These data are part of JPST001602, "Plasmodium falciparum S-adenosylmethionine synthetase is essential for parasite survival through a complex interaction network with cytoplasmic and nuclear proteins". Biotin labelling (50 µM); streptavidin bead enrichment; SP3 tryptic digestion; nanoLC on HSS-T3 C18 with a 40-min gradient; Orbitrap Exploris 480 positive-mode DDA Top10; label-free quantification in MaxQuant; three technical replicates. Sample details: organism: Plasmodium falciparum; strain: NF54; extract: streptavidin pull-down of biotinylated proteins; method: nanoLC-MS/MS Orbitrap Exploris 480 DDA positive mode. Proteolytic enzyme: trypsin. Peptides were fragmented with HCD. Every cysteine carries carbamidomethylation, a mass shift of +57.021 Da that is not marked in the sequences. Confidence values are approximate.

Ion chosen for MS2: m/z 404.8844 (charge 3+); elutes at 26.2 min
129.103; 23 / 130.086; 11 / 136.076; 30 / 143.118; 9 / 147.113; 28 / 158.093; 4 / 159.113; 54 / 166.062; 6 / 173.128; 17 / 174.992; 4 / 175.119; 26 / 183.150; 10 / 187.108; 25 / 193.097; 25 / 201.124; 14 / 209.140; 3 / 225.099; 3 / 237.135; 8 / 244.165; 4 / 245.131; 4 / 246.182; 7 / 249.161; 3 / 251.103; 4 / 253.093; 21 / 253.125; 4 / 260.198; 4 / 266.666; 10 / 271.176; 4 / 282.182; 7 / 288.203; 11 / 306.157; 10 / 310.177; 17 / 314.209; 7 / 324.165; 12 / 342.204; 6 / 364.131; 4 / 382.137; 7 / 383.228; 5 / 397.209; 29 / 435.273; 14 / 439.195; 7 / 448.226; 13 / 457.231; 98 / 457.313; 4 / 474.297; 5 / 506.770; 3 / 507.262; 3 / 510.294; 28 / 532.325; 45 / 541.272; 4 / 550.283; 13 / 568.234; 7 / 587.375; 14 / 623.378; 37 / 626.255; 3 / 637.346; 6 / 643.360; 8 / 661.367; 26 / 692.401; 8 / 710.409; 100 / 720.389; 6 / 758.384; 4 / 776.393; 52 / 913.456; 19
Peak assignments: 175.119 y1, 288.203 y2, 435.273 y3, 532.325 y4, 266.666 y4++, 661.367 y5, 776.393 y6, 913.456 y7, 457.231 y7++, 506.770 y8++, 550.283 y9++, 201.124 b2, 158.093 y1-NH3, 271.176 y2-NH3, 643.360 y5-H2O, 758.384 y6-H2O, 448.226 y7-H2O++, 541.272 y9-H2O++, 282.182 b3-H2O, 173.128 a2, 306.157 int. SVH-H2O, 324.165 int. SVH, 382.137 int. HDE, 439.195 int. SVHD
Top hit: LSVHDEPFLR (confidence 99%)
Modified residues: none; Elemental formula: C55H85N15O16; Theoretical neutral mass: 1211.6299 Da; Mass error: +1.2 ppm; Intensity explained: 42%; Bonds covered: 9 of 9; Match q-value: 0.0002